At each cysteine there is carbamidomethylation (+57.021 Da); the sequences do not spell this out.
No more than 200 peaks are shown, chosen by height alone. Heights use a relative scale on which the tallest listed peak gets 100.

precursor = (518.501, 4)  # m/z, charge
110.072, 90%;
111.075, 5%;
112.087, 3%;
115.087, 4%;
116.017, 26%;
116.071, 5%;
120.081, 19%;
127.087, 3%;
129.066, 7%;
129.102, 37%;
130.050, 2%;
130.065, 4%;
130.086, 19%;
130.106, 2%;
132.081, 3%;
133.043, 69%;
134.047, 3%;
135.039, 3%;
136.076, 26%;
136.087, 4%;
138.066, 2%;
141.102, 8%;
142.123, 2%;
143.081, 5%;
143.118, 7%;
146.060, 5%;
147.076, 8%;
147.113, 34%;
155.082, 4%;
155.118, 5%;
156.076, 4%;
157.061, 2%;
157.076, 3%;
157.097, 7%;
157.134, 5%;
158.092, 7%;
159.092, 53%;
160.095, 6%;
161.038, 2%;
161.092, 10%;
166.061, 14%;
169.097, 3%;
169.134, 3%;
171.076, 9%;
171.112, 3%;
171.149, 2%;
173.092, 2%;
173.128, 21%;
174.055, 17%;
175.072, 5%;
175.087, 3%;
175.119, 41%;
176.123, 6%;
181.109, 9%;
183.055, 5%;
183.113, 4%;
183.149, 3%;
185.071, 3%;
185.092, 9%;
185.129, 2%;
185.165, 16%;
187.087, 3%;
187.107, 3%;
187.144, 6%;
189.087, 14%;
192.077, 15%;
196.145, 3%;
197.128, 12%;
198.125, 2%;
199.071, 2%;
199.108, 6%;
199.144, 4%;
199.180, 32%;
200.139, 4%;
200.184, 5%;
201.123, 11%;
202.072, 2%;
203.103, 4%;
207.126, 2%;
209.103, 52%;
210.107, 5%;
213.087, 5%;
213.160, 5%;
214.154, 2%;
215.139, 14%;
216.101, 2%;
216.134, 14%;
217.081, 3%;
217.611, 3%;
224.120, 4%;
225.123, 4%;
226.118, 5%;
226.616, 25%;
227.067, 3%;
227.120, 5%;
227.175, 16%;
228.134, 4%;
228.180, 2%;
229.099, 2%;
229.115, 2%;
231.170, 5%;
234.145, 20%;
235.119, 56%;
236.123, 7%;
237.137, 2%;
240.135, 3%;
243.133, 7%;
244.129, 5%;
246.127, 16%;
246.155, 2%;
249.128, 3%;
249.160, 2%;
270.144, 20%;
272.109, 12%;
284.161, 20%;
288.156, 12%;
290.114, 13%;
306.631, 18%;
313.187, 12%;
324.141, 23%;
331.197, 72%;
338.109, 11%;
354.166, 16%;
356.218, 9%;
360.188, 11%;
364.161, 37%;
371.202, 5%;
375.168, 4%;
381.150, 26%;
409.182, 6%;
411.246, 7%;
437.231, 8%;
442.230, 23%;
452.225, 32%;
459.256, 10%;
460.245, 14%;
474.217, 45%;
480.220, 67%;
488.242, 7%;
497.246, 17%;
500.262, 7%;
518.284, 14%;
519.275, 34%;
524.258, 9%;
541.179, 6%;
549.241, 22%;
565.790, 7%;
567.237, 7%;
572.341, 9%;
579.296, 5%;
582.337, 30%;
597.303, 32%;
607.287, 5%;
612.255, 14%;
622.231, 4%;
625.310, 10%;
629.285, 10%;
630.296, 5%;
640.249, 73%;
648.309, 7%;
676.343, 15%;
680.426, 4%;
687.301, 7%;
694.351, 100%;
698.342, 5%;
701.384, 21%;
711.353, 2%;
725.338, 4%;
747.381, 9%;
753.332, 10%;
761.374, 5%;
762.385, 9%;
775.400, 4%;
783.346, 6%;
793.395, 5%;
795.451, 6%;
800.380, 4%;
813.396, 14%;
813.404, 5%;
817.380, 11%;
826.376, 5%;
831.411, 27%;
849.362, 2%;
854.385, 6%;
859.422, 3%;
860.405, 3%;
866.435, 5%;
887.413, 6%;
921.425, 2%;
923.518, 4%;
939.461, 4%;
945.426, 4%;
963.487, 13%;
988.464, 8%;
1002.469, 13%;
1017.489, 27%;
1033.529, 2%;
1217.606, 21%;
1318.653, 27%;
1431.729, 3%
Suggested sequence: AHDGVCITSLWHPHEPSK - near certain, 99%
Mods: only the fixed ones | Elemental formula: C91H135N27O27S | Share of listed intensity explained: 53% | Cleavages seen: 15 of 17 | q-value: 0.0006 | Order taken from the database: A1-H2, D3-G4
Annotation:
- 110.07: H immonium
- 111.08: H immonium isotope
- 129.10: y1-H2O
- 130.09: y1-NH3
- 133.04: C(cam) immonium
- 134.05: C(cam) immonium isotope
- 147.11: y1
- 157.10: y3-H2O²⁺
- 159.09: W immonium
- 160.10: W immonium isotope
- 161.09: TS-CO internal
- 171.08: TS-H2O internal
- 173.13: SL-CO internal
- 181.11: a2
- 183.11: SL-H2O internal
- 185.09: PS internal
- 187.14: IT-CO internal
- 189.09: TS internal
- 197.13: IT-H2O internal
- 201.12: SL internal
- 207.13: HP-CO internal
- 209.10: b2
- 210.11: b2 isotope
- 215.14: IT internal
- 216.13: y2-H2O
- 234.15: y2
- 235.12: HP internal
- 236.12: HP internal isotope
- 313.19: y3-H2O
- 331.20: y3
- 364.16: PHE internal
- 375.17: CIT internal
- 381.15: b4
- 409.18: HDGV internal
- 437.23: LWH internal
- 442.23: y4-H2O
- 452.23: a5
- 460.25: y4
- 480.22: b5
- 524.26: SLWH internal
- 565.79: y9²⁺
- 597.30: y5
- 612.26: a6
- 640.25: b6
- 676.34: y6-H2O
- 694.35: y6
- 725.34: a7
- 753.33: b7
- 813.40: y7-H2O
- 831.41: y7
- 854.39: b8
- 1017.49: y8
- 1217.61: y10
- 1318.65: y11
- 1431.73: y12

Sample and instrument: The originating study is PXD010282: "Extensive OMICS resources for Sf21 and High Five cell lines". The study covers Spodoptera frugiperda and Trichoplusia ni. Recorded for this sample: strain: Sf21; material: cells; extract: tryptic peptides, high pH reversed-phase prefractionated; method: MaxQuant Andromeda peak list, HCD FTMS. Proteins were proteolysed with trypsin. Fragments with a clear isotope pattern were recalculated as singly charged ions.